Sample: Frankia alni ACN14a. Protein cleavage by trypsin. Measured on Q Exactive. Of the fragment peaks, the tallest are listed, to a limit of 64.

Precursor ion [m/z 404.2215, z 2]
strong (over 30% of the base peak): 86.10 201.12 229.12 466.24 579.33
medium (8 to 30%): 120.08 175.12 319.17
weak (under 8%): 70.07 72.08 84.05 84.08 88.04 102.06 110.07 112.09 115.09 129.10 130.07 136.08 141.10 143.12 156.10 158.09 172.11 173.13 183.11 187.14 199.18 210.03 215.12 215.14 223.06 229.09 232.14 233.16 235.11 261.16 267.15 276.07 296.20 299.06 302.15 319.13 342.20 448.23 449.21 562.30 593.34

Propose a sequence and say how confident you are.
DLIFSGR
ID confidence: very high

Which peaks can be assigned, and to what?
175.12 y1
232.14 y2
319.17 y3
466.24 y4
579.33 y5
229.12 b2
342.20 b3
158.09 y1-NH3
215.12 y2-NH3
302.15 y3-NH3
448.23 y4-H2O
449.21 y4-NH3
562.30 y5-NH3
88.04 a1
201.12 a2
233.16 int. IF-CO
235.11 int. FS
261.16 int. IF
86.10 imm L/I
112.09 imm R-NH3
120.08 imm F